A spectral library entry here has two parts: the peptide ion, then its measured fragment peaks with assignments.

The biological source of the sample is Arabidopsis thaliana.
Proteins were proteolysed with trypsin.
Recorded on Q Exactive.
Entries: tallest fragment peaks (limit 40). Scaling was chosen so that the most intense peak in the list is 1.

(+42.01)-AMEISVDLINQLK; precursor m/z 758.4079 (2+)
(147.113, 0.10) "y1"
(159.105, 0.05)
(173.129, 0.06) "internal-IS-CO"
(201.123, 0.06) "internal-IS"
(215.139, 0.09)
(233.096, 0.06) "internal-ME-CO"
(242.149, 0.06) "internal-QL"
(243.118, 0.16)
(245.095, 0.34) "b2"
(260.197, 0.08) "y2"
(261.090, 0.51) "internal-ME"
(288.203, 0.07)
(289.227, 0.19)
(299.061, 0.15)
(312.154, 0.07)
(353.189, 0.25)
(355.068, 0.05)
(359.027, 0.10)
(371.227, 0.08) "y3-NH3"
(374.138, 0.84) "b3"
(381.182, 0.18)
(388.255, 0.07) "y3"
(415.035, 0.07)
(485.274, 0.09) "y4-NH3"
(487.222, 0.24) "b4"
(502.296, 0.34) "y4"
(556.243, 0.24) "b5-H2O"
(615.383, 0.20) "y5"
(655.307, 0.10) "b6-H2O"
(728.462, 0.20) "y6"
(826.470, 0.06) "y7-NH3"
(843.496, 0.46) "y7"
(872.482, 0.06)
(877.408, 0.16)
(942.566, 0.32) "y8"
(988.448, 0.19)
(1005.471, 0.21)
(1012.565, 0.08) "y9-NH3"
(1029.593, 1.00) "y9"
(1142.674, 0.31) "y10"
Reliability: almost certain, 99%

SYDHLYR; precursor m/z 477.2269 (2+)
(143.098, 0.16)
(146.444, 0.04)
(147.113, 0.11)
(154.051, 0.05)
(157.134, 0.07)
(160.075, 0.06)
(161.092, 0.09)
(165.263, 0.06)
(171.077, 0.06)
(175.119, 0.33) "y1"
(185.092, 0.06)
(189.087, 0.09)
(201.123, 0.15)
(223.108, 0.92) "a2"
(246.156, 0.28)
(251.103, 0.09) "b2"
(253.093, 0.13) "internal-DH"
(260.197, 0.07)
(282.043, 0.07)
(294.666, 0.40) "y4 2+"
(338.183, 0.27) "y2"
(351.081, 0.08)
(352.179, 0.23) "y5 2+"
(366.177, 0.10) "internal-DHL"
(420.261, 0.23)
(433.713, 0.14) "y6 2+"
(451.266, 0.45) "y3"
(468.229, 0.16) "p-H2O 2+"
(469.265, 0.09)
(537.083, 0.09)
(588.327, 0.56) "y4"
(594.368, 0.11)
(683.344, 0.14)
(703.351, 1.00) "y5"
(709.392, 0.43)
(718.390, 0.24)
(763.419, 0.20)
(782.416, 0.14)
(888.359, 0.13)
Reliability: almost certain, 99%

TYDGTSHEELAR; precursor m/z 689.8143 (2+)
(175.119, 0.15) "y1"
(192.100, 0.04)
(237.123, 0.90) "a2"
(246.166, 0.08)
(265.118, 0.13) "b2"
(279.095, 0.04) "internal-YD"
(359.239, 0.10) "y3"
(373.218, 0.05)
(377.694, 0.10) "y6 2+"
(380.143, 0.08) "b3"
(421.209, 0.05) "y7 2+"
(443.246, 0.05)
(488.282, 0.15) "y4"
(491.241, 0.07) "y9-H2O 2+"
(500.246, 0.64) "y9 2+"
(539.746, 0.08)
(548.752, 0.13) "y10-H2O 2+"
(557.759, 0.73) "y10 2+"
(603.303, 0.12)
(617.324, 0.23) "y5"
(630.284, 0.09) "y11-H2O 2+"
(639.290, 0.41) "y11 2+"
(658.795, 0.06)
(667.804, 0.08)
(671.802, 0.10)
(680.811, 0.45) "p-H2O 2+"
(703.408, 0.05)
(754.386, 0.29) "y6"
(763.370, 0.05)
(774.445, 0.09)
(841.417, 0.44) "y7"
(891.343, 0.04) "b8"
(942.467, 0.09) "y8"
(977.408, 0.04)
(982.465, 0.04) "y9-NH3"
(991.437, 0.04)
(999.486, 0.44) "y9"
(1020.396, 0.05) "b9"
(1096.496, 0.08) "y10-H2O"
(1114.512, 1.00) "y10"
Reliability: almost certain, 99%